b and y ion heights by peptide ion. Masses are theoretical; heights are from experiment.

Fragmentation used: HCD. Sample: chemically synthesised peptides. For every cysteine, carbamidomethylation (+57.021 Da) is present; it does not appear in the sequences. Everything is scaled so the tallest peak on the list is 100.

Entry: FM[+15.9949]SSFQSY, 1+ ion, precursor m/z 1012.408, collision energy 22
182.081	2	y1
295.111	22	b2
382.143	18	b3
397.172	24	y3
469.175	25	b4
544.240	17	y4
616.244	40	b5
631.272	10	y5
718.304	38	y6
744.302	100	b6
831.334	61	b7
865.340	4	y7

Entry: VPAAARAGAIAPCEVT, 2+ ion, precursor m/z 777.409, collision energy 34
120.066	6	y1
197.128	10	b2
219.134	7	y2
268.166	4	b3
339.203	3	b4
383.222	4	b9^2
410.240	1	b5
439.764	7	b10^2
475.283	12	b11^2
508.207	2	y4
523.809	2	b12^2
566.341	7	b6
603.824	2	b13^2
605.260	18	y5
637.378	2	b7
668.346	3	b14^2
676.297	3	y6
694.399	2	b8
765.437	16	b9
878.521	35	b10
949.558	100	b11
1144.578	1	y11
1206.641	3	b13
1215.615	2	y12
1286.652	2	y13
1335.684	10	b14
1357.689	4	y14
1454.742	1	y15

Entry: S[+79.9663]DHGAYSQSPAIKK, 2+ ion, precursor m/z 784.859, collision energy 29
147.113	8	y1
275.208	32	y2
388.292	7	y3
420.091	15	b3
459.329	2	y4
477.113	4	b4
548.150	11	b5
556.382	18	y5
575.317	3	y11^2
591.217	5	b11^2
643.414	14	y6
643.846	100	y12^2
701.360	18	y13^2
711.213	8	b6
771.472	5	y7
858.504	25	y8
926.304	2	b8
1013.336	7	b9
1021.568	26	y9
1092.605	12	y10
1149.626	60	y11
1181.426	7	b11
1294.510	10	b12

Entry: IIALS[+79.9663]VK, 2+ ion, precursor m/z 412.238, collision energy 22
147.113	2	y1
227.175	38	b2
246.181	3	y2
298.213	4	b3
355.696	3	y6^2
413.180	2	y3
526.264	3	y4
597.301	100	y5
710.385	22	y6

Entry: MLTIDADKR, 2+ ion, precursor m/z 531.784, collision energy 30
175.119	7	y1
245.132	31	b2
302.656	2	y5^2
303.214	40	y2
346.180	16	b3
359.198	5	y6^2
409.722	35	y7^2
418.241	3	y3
466.264	17	y8^2
489.278	14	y4
574.291	1	b5
604.305	46	y5
717.389	34	y6
760.355	2	b7
818.437	100	y7
931.521	13	y8

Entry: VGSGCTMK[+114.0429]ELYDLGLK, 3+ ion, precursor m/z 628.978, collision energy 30
147.113	21	y1
157.097	34	b2
244.129	5	b3
260.197	11	y2
317.218	25	y3
354.700	2	y6^2
430.302	45	y4
461.181	6	b5
468.207	2	b8^2
532.729	4	b9^2
545.329	36	y5
562.229	3	b6
596.832	19	y9^2
662.352	12	y10^2
693.269	7	b7
708.393	91	y6
712.876	13	y11^2
792.892	11	y12^2
821.477	49	y7
864.918	40	y14^2
893.429	100	y15^2
935.407	4	b8
950.519	58	y8
1064.450	9	b9
1192.657	22	y9
1323.698	8	y10
1424.745	6	y11

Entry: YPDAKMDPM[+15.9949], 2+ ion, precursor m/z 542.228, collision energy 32
166.053	34	y1
261.123	9	b2
263.106	100	y2
376.150	4	b3
378.133	6	y3
447.187	4	b4
460.696	80	y8^2
509.173	2	y4
575.282	4	b5
637.268	5	y5
706.323	3	b6
708.305	17	y6
821.350	17	b7
823.332	40	y7
920.385	21	y8

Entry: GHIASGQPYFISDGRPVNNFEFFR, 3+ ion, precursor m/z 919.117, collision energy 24
195.088	100	b2
308.172	74	b3
379.209	32	b4
466.241	16	b5
651.321	26	b7
691.852	26	y11^2
1053.016	53	y17^2
1117.045	11	y18^2
1145.556	32	y19^2
1189.072	47	y20^2
1224.590	89	y21^2
1281.132	47	y22^2

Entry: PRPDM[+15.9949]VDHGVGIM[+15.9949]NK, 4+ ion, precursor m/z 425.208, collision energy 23
233.624	18	b4^2
254.161	27	b2
307.142	18	b5^2
322.148	27	b8^3
341.156	45	b9^3
374.178	18	b10^3
408.191	27	y3
482.223	64	y13^3
482.719	18	b8^2
493.740	18	y9^2
511.230	64	b9^2
534.257	27	y14^3
543.274	27	y10^2
578.297	100	y5
589.275	45	b11^2
616.792	9	y11^2
645.817	18	b12^2
677.365	9	y6
734.387	18	y7